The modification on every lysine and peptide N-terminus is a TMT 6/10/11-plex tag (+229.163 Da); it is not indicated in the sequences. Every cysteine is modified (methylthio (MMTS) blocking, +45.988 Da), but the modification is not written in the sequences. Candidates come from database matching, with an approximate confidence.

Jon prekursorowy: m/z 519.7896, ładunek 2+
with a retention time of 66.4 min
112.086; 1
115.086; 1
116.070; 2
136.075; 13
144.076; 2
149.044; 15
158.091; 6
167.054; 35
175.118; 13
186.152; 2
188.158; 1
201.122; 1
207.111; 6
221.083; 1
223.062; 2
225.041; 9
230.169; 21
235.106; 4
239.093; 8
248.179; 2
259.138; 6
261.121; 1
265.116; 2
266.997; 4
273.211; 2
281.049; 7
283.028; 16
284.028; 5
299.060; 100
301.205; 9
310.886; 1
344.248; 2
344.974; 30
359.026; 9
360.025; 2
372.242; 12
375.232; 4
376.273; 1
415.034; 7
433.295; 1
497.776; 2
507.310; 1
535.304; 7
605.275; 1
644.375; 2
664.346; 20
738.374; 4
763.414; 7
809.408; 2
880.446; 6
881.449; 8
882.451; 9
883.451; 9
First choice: AAYEVTR (firm)
PTMs: only the fixed ones
Molecular formula: C43[13C]4H76N11[15N]O14
Calculated monoisotopic mass: 1037.5708 Da
Intensity explained: 29%
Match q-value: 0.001
Precursor neutral mass: 1037.565 Da
Matched peaks:
112.086; 1 immonium R-NH3
115.086; 1 unassigned
116.070; 2 unassigned
136.075; 13 immonium Y
144.076; 2 unassigned
149.044; 15 unassigned
158.091; 6 y1-NH3
167.054; 35 unassigned
175.118; 13 y1
186.152; 2 unassigned
188.158; 1 unassigned
201.122; 1 unassigned
207.111; 6 unassigned
221.083; 1 unassigned
223.062; 2 unassigned
225.041; 9 unassigned
230.169; 21 whole tag
235.106; 4 unassigned
239.093; 8 unassigned
248.179; 2 unassigned
259.138; 6 y2-NH3
261.121; 1 unassigned
265.116; 2 unassigned
266.997; 4 unassigned
273.211; 2 a1
281.049; 7 unassigned
283.028; 16 unassigned
284.028; 5 unassigned
299.060; 100 unassigned
301.205; 9 b1
310.886; 1 unassigned
344.248; 2 a2
344.974; 30 unassigned
359.026; 9 unassigned
360.025; 2 unassigned
372.242; 12 b2
375.232; 4 y3
376.273; 1 unassigned
415.034; 7 unassigned
433.295; 1 unassigned
497.776; 2 unassigned
507.310; 1 a3
535.304; 7 b3
605.275; 1 unassigned
644.375; 2 unassigned
664.346; 20 b4
738.374; 4 y6
763.414; 7 b5
809.408; 2 unassigned
880.446; 6 unassigned
881.449; 8 unassigned
882.451; 9 unassigned
883.451; 9 unassigned

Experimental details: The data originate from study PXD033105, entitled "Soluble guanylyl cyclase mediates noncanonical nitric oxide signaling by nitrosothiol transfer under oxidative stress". Species listed for the study: Mus musculus and Rattus norvegicus. The digestion used trypsin. The spectra were recorded on Q Exactive HF.